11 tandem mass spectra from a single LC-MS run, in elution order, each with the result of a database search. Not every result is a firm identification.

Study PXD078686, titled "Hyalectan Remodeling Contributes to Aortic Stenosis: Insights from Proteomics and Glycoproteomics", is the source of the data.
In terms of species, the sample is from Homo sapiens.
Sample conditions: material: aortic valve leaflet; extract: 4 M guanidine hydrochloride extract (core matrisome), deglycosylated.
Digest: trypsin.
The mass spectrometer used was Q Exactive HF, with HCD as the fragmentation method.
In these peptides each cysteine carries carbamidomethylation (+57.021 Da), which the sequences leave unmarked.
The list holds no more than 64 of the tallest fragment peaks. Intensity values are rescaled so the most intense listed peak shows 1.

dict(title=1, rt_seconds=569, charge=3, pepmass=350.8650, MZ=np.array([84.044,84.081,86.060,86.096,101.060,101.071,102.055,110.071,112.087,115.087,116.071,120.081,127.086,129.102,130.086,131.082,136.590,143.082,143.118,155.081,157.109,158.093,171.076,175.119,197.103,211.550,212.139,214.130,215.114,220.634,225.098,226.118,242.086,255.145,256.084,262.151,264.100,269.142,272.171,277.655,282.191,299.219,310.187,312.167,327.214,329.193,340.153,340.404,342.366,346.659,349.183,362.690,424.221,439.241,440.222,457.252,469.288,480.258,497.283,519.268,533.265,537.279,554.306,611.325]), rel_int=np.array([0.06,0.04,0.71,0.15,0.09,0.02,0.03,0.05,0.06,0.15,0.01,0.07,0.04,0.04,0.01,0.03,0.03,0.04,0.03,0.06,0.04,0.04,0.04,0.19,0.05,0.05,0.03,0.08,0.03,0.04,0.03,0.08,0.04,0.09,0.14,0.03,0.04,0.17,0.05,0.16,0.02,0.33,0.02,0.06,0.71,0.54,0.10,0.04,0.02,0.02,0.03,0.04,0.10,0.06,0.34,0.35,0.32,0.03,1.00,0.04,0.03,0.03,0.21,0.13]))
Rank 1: RDPKHEIR
Confidence: likely, 65%
Runners-up: n/a
Peak annotations: 84.044 (imm(E-H2O)) | 84.081 (imm(K-NH3)) | 86.096 (imm(L/I)) | 102.055 (imm(E)) | 110.071 (imm(H)) | 112.087 (imm(R-NH3)) | 157.109 (y1-H2O) | 158.093 (y1-NH3) | 175.119 (y1) | 269.142 (y4-NH3++) | 277.655 (y4++) | 469.288 (a4) | 480.258 (b4-NH3) | 497.283 (b4) | 537.279 (y4-NH3) | 554.306 (y4)

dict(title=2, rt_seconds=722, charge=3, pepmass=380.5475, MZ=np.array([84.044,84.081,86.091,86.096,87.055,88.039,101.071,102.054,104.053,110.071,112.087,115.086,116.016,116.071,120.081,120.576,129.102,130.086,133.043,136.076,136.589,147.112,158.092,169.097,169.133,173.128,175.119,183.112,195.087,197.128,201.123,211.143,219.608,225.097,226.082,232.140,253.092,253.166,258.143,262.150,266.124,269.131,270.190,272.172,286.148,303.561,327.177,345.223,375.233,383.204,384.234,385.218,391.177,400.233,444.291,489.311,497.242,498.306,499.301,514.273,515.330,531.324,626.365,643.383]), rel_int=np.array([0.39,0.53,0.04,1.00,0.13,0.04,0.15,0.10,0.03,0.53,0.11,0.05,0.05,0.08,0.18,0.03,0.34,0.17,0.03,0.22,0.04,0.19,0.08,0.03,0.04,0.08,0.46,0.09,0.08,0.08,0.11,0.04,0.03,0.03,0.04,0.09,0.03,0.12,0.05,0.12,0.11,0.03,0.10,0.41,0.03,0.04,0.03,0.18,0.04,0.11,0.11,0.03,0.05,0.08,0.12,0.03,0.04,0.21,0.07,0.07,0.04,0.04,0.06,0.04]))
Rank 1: LRLDQNQPR
Confidence: confident, 99%
Runners-up: n/a
Peak annotations: 84.044 (imm(Q-NH3)) | 86.096 (imm(L/I)) | 87.055 (imm(N)) | 88.039 (imm(D)) | 101.071 (imm(Q)) | 112.087 (imm(R-NH3)) | 136.589 (y2++) | 158.092 (y1-NH3) | 175.119 (y1) | 253.166 (b2-NH3) | 270.190 (b2) | 272.172 (y2) | 383.204 (y3-NH3) | 385.218 (int RLD) | 400.233 (y3) | 497.242 (y4-NH3) | 498.306 (b4) | 514.273 (y4) | 626.365 (b5)
Probably mixed in: GHAPCSSVLGR (3+, m/z 380.86): 195.087 (b2) | 232.140 (y2) | 266.124 (b3) | 345.223 (y3) | 444.291 (y4) | 531.324 (y5)

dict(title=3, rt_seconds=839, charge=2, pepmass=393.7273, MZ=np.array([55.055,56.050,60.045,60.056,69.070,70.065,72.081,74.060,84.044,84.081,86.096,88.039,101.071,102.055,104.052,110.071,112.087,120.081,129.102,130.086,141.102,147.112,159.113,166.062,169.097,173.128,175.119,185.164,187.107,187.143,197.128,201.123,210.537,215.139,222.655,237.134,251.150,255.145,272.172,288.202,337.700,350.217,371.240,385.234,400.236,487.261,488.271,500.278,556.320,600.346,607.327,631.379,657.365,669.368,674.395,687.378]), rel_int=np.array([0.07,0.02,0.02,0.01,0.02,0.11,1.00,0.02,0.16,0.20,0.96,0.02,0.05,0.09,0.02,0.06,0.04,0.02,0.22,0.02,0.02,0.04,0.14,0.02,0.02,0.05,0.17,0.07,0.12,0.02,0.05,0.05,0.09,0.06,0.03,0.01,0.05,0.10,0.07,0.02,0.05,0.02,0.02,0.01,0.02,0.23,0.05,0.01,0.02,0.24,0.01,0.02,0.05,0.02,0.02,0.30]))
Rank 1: VSLSQPR
Confidence: confident, 99%
Runners-up: n/a
Peak annotations: 60.045 (imm(S)) | 70.065 (imm(P)) | 72.081 (imm(V)) | 84.044 (imm(Q-NH3)) | 86.096 (imm(L/I)) | 101.071 (imm(Q)) | 112.087 (imm(R-NH3)) | 159.113 (a2) | 169.097 (b2-H2O) | 173.128 (int SL-CO) | 175.119 (y1) | 187.107 (b2) | 201.123 (int SL) | 255.145 (y2-NH3) | 272.172 (y2) | 487.261 (y4) | 600.346 (y5) | 669.368 (y6-H2O) | 687.378 (y6)

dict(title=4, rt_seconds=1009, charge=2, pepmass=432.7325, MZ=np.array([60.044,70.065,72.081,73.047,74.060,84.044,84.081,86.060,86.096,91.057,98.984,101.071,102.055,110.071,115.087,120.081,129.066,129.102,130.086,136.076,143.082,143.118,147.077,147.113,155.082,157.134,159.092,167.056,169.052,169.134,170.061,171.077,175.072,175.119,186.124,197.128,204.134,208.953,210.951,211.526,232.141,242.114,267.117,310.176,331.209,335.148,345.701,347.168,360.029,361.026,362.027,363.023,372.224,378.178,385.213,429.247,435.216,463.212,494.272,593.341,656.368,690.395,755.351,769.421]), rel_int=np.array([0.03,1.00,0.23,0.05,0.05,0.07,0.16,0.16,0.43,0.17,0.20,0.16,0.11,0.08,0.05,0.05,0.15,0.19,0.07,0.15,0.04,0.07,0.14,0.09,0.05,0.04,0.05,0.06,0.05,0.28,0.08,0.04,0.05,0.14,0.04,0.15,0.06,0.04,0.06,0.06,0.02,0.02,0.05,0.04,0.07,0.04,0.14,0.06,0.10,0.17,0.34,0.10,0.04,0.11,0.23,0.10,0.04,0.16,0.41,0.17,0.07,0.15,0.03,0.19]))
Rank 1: SSPVYVGR
Confidence: confident, 99%
Runners-up: n/a
Peak annotations: 60.044 (a1) | 70.065 (imm(P)) | 72.081 (imm(V)) | 136.076 (imm(Y)) | 147.077 (a2) | 175.072 (b2) | 175.119 (y1) | 232.141 (y2) | 331.209 (y3) | 345.701 (y6++) | 494.272 (y4) | 593.341 (y5) | 690.395 (y6)

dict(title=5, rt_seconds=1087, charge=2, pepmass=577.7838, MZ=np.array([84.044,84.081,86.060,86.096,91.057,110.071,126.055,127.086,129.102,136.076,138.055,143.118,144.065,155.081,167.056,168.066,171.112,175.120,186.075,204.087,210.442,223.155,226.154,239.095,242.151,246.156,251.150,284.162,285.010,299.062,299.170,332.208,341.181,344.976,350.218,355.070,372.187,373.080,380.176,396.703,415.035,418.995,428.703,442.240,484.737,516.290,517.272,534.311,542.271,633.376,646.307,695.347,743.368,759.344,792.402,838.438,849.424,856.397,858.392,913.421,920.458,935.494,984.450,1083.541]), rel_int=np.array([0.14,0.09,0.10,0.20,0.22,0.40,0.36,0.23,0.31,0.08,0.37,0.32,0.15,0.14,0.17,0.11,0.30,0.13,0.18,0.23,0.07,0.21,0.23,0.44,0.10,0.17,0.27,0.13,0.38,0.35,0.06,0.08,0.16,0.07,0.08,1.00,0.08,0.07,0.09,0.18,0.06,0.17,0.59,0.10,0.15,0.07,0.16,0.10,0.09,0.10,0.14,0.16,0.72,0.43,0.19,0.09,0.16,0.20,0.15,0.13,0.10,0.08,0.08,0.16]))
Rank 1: ALGHPEPDYR
Confidence: likely, 75%
Runners-up: n/a
Peak annotations: 84.044 (imm(E-H2O)) | 86.096 (imm(L/I)) | 110.071 (imm(H)) | 136.076 (imm(Y)) | 175.120 (y1) | 242.151 (b3) | 380.176 (y6-NH3++) | 542.271 (y9++) | 759.344 (y6-NH3) | 913.421 (y7) | 1083.541 (y9)

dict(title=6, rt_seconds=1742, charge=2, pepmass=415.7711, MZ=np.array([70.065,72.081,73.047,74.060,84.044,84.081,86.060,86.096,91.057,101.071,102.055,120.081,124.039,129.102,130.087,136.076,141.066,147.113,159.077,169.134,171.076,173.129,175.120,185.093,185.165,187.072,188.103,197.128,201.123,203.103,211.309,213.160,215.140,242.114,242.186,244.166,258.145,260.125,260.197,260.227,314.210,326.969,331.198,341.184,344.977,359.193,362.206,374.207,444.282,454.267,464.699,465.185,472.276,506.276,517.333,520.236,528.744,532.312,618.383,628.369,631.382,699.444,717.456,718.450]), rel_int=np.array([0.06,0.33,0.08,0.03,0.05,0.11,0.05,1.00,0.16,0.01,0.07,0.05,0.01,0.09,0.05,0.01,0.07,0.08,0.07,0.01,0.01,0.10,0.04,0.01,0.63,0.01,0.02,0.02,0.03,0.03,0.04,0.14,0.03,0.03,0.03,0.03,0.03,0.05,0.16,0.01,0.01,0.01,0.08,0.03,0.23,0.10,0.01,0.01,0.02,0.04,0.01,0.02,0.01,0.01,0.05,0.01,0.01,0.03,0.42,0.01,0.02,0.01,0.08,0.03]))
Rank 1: LVTTGVLK
Confidence: confident, 99%
Runners-up: n/a
Peak annotations: 72.081 (imm(V)) | 74.060 (imm(T)) | 84.081 (imm(K-NH3)) | 86.096 (imm(L/I)) | 129.102 (y1-H2O) | 130.087 (y1-NH3) | 141.066 (int TG-H2O) | 147.113 (y1) | 159.077 (int TG) | 173.129 (int VT-CO) | 185.093 (int TT-H2O) | 185.165 (a2) | 201.123 (int VT) | 203.103 (int TT) | 213.160 (b2) | 242.114 (int TTG-H2O) | 242.186 (y2-H2O) | 258.145 (int TGV) | 260.125 (int TTG) | 260.197 (y2) | 314.210 (b3) | 359.193 (int VTTG) | 444.282 (a5) | 454.267 (b5-H2O) | 472.276 (b5) | 517.333 (y5) | 618.383 (y6) | 699.444 (y7-H2O) | 717.456 (y7)

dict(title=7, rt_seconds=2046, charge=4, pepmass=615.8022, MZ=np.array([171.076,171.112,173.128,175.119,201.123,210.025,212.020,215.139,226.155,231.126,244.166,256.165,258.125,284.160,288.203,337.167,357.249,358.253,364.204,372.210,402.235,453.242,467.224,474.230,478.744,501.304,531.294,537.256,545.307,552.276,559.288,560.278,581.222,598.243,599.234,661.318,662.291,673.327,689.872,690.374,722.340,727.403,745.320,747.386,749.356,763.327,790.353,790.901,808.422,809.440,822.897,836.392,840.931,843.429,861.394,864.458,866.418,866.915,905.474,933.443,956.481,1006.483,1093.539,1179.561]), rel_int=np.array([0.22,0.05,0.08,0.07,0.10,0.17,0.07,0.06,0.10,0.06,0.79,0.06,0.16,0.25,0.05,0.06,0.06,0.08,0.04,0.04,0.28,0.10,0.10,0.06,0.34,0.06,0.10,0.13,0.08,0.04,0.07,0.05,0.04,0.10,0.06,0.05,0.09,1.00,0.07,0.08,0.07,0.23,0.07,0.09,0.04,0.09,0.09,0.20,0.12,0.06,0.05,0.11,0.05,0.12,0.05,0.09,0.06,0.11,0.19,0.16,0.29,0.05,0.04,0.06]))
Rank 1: QESSTTFVSDGSLEKHPEVPSAK
Confidence: probable, 90%
Runners-up: n/a
Peak annotations: 201.123 (y2-NH3) | 364.204 (y7++) | 402.235 (y4) | 501.304 (y5) | 689.872 (y13++) | 690.374 (y13++ M+1) | 727.403 (y7) | 747.386 (y14++) | 763.327 (b7-H2O) | 790.901 (y15++) | 864.458 (y8) | 1093.539 (y21-NH3++)

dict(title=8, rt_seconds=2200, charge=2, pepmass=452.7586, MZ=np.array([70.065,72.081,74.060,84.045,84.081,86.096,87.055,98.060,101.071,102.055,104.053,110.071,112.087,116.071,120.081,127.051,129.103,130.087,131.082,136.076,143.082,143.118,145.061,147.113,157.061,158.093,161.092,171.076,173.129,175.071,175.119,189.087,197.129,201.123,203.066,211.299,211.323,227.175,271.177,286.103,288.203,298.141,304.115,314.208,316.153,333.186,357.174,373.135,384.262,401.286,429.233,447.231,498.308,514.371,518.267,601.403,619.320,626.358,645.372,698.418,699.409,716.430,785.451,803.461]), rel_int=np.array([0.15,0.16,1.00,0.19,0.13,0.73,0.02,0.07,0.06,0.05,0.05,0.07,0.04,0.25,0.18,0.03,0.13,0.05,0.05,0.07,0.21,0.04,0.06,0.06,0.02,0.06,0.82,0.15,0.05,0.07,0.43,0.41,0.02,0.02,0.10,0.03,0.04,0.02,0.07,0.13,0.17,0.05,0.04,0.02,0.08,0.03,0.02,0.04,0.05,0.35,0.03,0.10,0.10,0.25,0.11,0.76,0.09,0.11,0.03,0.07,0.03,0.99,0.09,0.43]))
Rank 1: TSDSLLLR
Confidence: confident, 99%
Runners-up: n/a
Peak annotations: 74.060 (a1) | 86.096 (imm(L/I)) | 112.087 (imm(R-NH3)) | 158.093 (y1-NH3) | 161.092 (a2) | 171.076 (b2-H2O) | 173.129 (int SL-CO) | 175.071 (int SD-CO) | 175.119 (y1) | 189.087 (b2) | 201.123 (int SL) | 203.066 (int SD) | 227.175 (int LL) | 271.177 (y2-NH3) | 286.103 (b3-H2O) | 288.203 (y2) | 298.141 (int DSL-H2O) | 304.115 (b3) | 314.208 (int SLL) | 316.153 (int DSL) | 373.135 (b4-H2O) | 384.262 (y3-NH3) | 401.286 (y3) | 429.233 (int DSLL) | 514.371 (y4) | 601.403 (y5) | 698.418 (y6-H2O) | 699.409 (y6-NH3) | 716.430 (y6) | 785.451 (y7-H2O) | 803.461 (y7)

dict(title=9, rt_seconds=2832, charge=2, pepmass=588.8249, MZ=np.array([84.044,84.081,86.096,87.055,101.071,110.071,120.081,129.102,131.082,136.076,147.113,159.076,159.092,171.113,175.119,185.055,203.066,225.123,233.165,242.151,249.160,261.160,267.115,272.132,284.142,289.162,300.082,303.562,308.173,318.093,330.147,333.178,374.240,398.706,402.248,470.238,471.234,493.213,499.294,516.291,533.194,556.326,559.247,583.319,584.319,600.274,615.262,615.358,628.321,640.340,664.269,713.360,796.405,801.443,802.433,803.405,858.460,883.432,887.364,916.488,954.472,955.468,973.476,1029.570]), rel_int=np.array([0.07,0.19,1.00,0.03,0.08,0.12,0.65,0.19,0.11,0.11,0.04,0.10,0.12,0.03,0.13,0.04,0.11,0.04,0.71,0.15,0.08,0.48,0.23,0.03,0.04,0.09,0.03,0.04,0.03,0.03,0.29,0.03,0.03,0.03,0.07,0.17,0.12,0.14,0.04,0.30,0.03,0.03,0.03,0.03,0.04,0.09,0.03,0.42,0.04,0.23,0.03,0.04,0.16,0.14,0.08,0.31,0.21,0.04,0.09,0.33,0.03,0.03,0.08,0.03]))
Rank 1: FLLYGLHEGK
Confidence: confident, 99%
Runners-up: n/a
Peak annotations: 84.044 (imm(E-H2O)) | 84.081 (imm(K-NH3)) | 86.096 (imm(L/I)) | 110.071 (imm(H)) | 120.081 (imm(F)) | 129.102 (y1-H2O) | 136.076 (imm(Y)) | 147.113 (y1) | 171.113 (int GL) | 233.165 (a2) | 261.160 (b2) | 308.173 (int GLH) | 333.178 (y3) | 374.240 (b3) | 470.238 (y4) | 471.234 (int YGLH) | 583.319 (y5) | 640.340 (y6) | 803.405 (y7) | 916.488 (y8) | 1029.570 (y9)

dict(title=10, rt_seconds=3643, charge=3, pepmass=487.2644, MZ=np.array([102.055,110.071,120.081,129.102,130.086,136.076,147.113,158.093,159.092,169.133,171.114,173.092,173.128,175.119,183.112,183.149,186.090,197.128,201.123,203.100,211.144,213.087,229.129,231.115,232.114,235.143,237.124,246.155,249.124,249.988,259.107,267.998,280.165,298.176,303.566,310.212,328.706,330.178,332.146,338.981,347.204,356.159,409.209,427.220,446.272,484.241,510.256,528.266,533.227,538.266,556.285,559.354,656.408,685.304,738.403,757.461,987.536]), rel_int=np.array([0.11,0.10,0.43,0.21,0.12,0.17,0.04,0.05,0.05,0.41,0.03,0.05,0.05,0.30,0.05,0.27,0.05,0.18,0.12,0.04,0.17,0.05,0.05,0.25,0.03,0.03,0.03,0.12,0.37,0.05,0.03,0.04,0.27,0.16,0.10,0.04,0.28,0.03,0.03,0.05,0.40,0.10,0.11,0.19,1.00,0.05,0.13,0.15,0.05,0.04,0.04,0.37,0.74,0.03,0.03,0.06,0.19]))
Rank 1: EFPVTETPLVTAR
Confidence: confident, 99%
Runners-up: n/a
Peak annotations: 102.055 (a1) | 120.081 (imm(F)) | 158.093 (y1-NH3) | 169.133 (int PV-CO) | 173.092 (int TA) | 173.128 (int VT-CO) | 175.119 (y1) | 183.112 (int VT-H2O) | 183.149 (int PL-CO) | 197.128 (int PV) | 201.123 (int VT) | 211.144 (int PL) | 229.129 (y2-NH3) | 246.155 (y2) | 249.124 (a2) | 259.107 (b2-H2O) | 280.165 (int PVT-H2O) | 298.176 (int PVT) | 310.212 (int PLV) | 328.706 (y6++) | 330.178 (y3-NH3) | 332.146 (int TET) | 347.204 (y3) | 356.159 (b3-H2O) | 427.220 (int PVTE) | 446.272 (y4) | 528.266 (int PVTET) | 559.354 (y5) | 656.408 (y6) | 757.461 (y7) | 987.536 (y9)

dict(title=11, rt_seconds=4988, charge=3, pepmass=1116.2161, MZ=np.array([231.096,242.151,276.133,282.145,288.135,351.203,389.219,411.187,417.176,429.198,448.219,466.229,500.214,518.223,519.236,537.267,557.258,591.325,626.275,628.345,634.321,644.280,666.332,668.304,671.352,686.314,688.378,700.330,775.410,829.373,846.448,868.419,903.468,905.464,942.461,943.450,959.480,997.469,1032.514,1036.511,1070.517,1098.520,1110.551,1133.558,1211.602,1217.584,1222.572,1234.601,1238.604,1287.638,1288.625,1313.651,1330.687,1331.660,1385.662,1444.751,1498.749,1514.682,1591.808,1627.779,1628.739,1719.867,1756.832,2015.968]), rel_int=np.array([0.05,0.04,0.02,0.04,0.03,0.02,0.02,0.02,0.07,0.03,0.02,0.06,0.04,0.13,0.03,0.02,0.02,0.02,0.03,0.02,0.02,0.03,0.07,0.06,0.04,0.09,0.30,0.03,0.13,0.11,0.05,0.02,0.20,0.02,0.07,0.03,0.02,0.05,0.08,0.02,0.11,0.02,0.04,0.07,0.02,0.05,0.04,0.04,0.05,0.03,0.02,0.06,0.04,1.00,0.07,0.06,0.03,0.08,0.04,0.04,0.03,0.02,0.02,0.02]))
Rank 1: TEWTPAPGPVDAYEIQFIPTTEGASPPFTAR
Confidence: confident, 99%
Runners-up: n/a
Peak annotations: 231.096 (b2) | 242.151 (int IQ) | 276.133 (int QF) | 282.145 (int SPP) | 288.135 (int WT) | 351.203 (int PGPV) | 389.219 (int IQF) | 417.176 (b3) | 429.198 (int PTTE) | 466.229 (int PGPVD) | 500.214 (b4-H2O) | 518.223 (b4) | 537.267 (int PGPVDA) | 557.258 (int PTTEGA) | 591.325 (y5) | 666.332 (y13++) | 668.304 (b6-H2O) | 671.352 (y6-NH3) | 686.314 (b6) | 688.378 (y6) | 775.410 (y7) | 846.448 (y8) | 903.468 (y9) | 1032.514 (y10) | 1036.511 (b10) | 1133.558 (y11) | 1217.584 (y12-NH3) | 1222.572 (b12) | 1234.601 (y12) | 1313.651 (y13-H2O) | 1331.660 (y13) | 1444.751 (y14) | 1514.682 (b14) | 1591.808 (y15) | 1719.867 (y16) | 2015.968 (b18)